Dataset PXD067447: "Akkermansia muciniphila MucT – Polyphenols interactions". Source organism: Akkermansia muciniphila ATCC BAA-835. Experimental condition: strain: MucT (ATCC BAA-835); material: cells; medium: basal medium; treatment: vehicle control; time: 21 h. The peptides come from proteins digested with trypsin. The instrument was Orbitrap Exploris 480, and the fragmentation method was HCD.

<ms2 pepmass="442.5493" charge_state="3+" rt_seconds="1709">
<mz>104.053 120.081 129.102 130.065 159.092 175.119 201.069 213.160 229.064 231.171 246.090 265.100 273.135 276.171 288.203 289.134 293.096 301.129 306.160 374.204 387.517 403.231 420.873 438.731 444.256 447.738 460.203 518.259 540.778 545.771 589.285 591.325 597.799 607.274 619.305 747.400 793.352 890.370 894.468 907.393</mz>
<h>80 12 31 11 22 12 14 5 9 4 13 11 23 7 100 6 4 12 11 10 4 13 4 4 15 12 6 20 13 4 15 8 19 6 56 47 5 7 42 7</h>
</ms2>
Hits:
- MNWFKTDDIR (confidence 0.99)
Mass error: +2.0 ppm
Backbone bonds with an ion: 9 of 9
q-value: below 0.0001
From protein: Phospho-2-dehydro-3-deoxyheptonate aldolase (Amuc_0744, B2UQ45)
Taxon: Akkermansia muciniphila
Residues whose order the peaks leave open: none
Assigned peaks: 175.119: y1 +R, 288.203: y2 +I, 403.231: y3 +D, 518.259: y4 +D, 619.305: y5 +T, 747.400: y6 +K, 374.204: y6^2+, 894.468: y7 +F, 447.738: y7^2+, 540.778: y8^2+ +W, 597.799: y9^2+ +N, 246.090: b2 +MN, 438.731: y7-18^2+, 589.285: y9-17^2+, 229.064: b2-17, 273.135: internal NW-28, 276.171: internal FK, 301.129: internal NW, 460.203: internal KTDD, 104.053: M immonium, 120.081: F immonium, 159.092: W immonium